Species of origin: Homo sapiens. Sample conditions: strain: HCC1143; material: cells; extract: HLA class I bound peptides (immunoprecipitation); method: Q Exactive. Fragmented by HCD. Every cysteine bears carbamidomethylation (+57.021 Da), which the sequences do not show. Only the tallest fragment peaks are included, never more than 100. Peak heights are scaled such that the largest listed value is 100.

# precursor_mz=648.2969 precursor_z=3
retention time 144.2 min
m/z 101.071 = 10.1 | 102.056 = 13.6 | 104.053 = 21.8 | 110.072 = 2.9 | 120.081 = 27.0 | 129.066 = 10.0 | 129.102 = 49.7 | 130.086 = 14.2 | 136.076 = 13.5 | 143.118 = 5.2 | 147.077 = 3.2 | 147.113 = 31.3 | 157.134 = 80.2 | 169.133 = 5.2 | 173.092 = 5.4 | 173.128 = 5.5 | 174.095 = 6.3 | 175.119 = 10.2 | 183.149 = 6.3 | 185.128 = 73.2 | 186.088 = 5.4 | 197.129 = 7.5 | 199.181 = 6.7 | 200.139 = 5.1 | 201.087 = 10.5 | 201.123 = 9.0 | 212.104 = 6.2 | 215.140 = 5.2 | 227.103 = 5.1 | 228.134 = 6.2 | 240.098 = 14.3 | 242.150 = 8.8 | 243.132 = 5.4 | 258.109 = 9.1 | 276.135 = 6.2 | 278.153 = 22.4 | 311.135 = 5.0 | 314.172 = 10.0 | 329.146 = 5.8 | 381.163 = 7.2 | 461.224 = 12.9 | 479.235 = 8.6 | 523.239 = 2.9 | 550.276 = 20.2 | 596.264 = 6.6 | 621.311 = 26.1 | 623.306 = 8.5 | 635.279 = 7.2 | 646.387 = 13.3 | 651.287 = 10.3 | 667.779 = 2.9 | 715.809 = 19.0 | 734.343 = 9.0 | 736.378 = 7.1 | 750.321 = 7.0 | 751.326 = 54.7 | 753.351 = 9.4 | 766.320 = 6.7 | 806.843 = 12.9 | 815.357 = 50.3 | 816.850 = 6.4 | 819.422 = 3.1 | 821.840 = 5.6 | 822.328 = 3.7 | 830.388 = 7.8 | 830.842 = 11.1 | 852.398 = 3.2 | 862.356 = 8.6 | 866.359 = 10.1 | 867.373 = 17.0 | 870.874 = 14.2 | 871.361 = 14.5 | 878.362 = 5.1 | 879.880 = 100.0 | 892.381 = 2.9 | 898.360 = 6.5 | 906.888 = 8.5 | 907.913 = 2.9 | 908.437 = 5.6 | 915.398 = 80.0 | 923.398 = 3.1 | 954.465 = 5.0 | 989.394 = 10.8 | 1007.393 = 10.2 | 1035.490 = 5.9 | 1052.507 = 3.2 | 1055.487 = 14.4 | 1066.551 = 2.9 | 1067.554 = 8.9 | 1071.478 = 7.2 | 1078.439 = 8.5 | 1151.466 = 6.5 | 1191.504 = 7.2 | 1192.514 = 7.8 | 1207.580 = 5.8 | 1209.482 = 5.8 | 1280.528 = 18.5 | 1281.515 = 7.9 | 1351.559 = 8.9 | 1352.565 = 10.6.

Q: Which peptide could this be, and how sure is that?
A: LAEQAERYDDMAAAM[Oxidation]KN, 90%

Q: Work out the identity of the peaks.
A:
mz,ion
101.071,Imm-Q
102.056,Imm-E
104.053,Imm-M
136.076,Imm-Y
157.134,a2+
173.092,int(AE-CO)
185.128,b2+
201.087,int(AE)
240.098,int(EQ-H2O)
258.109,int(EQ)
311.135,int(AEQ-H2O)
314.172,b3+
329.146,int(AEQ)
479.235,y4+
596.264,b10++
621.311,y6+
651.287,y11++
715.809,y12++
751.326,y13++
806.843,y14-NH3++
815.357,y14++
867.373,y8+
870.874,y15-H2O++
871.361,y15-NH3++
879.880,y15++
906.888,y16-NH3++
915.398,y16++